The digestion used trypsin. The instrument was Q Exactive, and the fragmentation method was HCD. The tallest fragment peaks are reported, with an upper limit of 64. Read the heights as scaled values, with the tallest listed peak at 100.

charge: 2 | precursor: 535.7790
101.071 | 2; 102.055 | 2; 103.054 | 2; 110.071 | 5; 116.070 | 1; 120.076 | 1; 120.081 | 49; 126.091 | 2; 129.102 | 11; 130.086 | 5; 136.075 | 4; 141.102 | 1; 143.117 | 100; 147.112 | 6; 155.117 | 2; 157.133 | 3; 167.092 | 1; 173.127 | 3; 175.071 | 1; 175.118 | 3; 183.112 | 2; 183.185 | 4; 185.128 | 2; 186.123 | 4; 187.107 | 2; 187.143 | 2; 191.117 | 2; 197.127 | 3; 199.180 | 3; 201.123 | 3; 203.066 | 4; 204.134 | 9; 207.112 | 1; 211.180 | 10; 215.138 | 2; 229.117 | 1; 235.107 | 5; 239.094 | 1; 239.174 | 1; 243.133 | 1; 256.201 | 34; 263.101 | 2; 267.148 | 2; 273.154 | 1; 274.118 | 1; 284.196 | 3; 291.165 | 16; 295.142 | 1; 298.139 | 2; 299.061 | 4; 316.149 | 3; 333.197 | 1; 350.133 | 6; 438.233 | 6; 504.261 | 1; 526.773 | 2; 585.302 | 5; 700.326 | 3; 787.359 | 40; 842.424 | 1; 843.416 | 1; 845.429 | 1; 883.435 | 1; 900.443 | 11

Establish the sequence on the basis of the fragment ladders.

The precursor, m/z 535.7790 with charge state 2+, has neutral mass 1069.543 Da.

Stepping through the y ions from the C-terminus, beginning from water plus a proton (19.018):
y1 147.112: +128.094 = K
y2 204.134: +57.022 = G
y3 291.165: +87.031 = S
y4 438.233: +147.068 = F
y5 585.302: +147.069 = F
y6 700.326: +115.024 = D
y7 787.359: +87.033 = S
y8 900.443: +113.084 = L/I
From the final y ion to the full peptide (MH+): 170.11 = L/I with the terminal +57.02

The matched peptide is [+57.0215]-LLSDFFSGK, calculated mass 1069.544 Da. Telling L from I takes more than these masses.

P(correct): 0.90
Ions assigned: imm. F = 120.081, y1-H2O = 129.102, y1-NH3 = 130.086, a1 = 143.117, y1 = 147.112, int(LS-CO) = 173.127, int(SD-CO) = 175.071, int(LS-H2O) = 183.112, y2-H2O = 186.123, y2-NH3 = 187.107, int(LS) = 201.123, int(SD) = 203.066, y2 = 204.134, int(FS-CO) = 207.112, int(FS) = 235.107, a2 = 256.201, int(DF) = 263.101, int(FF-CO) = 267.148, y3-H2O = 273.154, b2 = 284.196, y3 = 291.165, int(FF) = 295.142, int(LSD-H2O) = 298.139, int(LSD) = 316.149, int(SDF) = 350.133, y4 = 438.233, precursor-H2O 2+ = 526.773, y5 = 585.302, y6 = 700.326, y7 = 787.359, y8 = 900.443